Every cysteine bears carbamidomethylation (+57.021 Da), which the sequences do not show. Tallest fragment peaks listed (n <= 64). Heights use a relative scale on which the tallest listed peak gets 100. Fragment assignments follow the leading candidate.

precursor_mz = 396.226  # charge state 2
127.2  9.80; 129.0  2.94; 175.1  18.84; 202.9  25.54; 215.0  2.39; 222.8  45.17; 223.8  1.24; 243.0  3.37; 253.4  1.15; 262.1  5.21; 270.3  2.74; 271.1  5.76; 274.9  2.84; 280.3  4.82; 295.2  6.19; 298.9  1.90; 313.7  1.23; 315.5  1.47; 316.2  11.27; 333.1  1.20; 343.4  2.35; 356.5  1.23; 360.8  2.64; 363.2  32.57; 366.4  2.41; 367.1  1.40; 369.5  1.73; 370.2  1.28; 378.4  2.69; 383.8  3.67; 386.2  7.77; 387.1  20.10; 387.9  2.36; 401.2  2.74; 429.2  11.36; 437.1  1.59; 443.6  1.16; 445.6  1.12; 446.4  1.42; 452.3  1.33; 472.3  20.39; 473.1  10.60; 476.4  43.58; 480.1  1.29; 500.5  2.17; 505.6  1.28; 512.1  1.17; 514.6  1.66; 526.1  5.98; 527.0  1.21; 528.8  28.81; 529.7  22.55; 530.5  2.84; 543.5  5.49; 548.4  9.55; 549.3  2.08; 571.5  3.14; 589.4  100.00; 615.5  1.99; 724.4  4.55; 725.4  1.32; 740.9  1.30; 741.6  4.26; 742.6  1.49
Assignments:
- y5, 589.4
- y4, 476.4
- y3, 363.2
- b2, 202.9
- precursor-18^2+, 387.1
- y1 or a2, 175.1
- b4, 429.2
- b3, 316.2
- y5^2+, 295.2
- y2, 262.1
- a4, 401.2
- y6^2+, 360.8
Proposed sequence: AMLLTSR (99%)
Formula: C33H62N10O10S
Matched intensity: 52%
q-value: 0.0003
Species: Oryza sativa
Neutral mass: 790.437 Da
Residues the ladder does not order: S6-R7

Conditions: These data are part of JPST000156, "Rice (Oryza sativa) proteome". In terms of species, the sample is from Oryza sativa. The protein sample was treated with trypsin for digestion. MS/MS acquired on LTQ Orbitrap. Low-resolution MS/MS; allow 0.5 m/z on fragment masses.